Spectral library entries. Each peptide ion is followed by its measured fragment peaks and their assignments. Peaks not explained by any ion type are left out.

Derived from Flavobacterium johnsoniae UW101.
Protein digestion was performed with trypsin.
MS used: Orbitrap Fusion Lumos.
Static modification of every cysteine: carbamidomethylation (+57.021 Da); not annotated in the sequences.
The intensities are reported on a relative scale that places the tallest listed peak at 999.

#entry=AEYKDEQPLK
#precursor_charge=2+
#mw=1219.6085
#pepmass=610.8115
| peak_mz | rel_int | ion |
| :-: | :-: | :-: |
| 129.10 | 999 | y(1)-H2O |
| 130.09 | 281 | y(1)-NH3 |
| 136.08 | 591 | imm Y |
| 147.11 | 476 | y(1) |
| 173.09 | 450 | a(2) |
| 183.15 | 130 | int. PL-CO |
| 201.09 | 568 | b(2) |
| 211.14 | 91 | int. PL |
| 260.20 | 120 | y(2) |
| 292.17 | 337 | int. YK |
| 357.25 | 748 | y(3) |
| 420.73 | 93 | y(7)-NH3^2 |
| 429.24 | 137 | y(7)^2 |
| 467.30 | 99 | y(4)-H2O |
| 468.28 | 144 | y(4)-NH3 |
| 485.31 | 102 | y(4) |
| 492.24 | 77 | b(4) |
| 510.77 | 626 | y(8)^2 |
| 566.29 | 118 | y(9)-H2O^2 |
| 602.30 | 83 | prec-NH3^2 |
| 607.27 | 141 | b(5) |
| 614.35 | 211 | y(5) |
| 729.38 | 964 | y(6) |
| 736.31 | 96 | b(6) |
| 840.44 | 76 | y(7)-NH3 |
| 857.47 | 674 | y(7) |
| 864.37 | 548 | b(7) |
| 1003.52 | 99 | y(8)-NH3 |
| 1020.54 | 459 | y(8) |
//
Reliability: high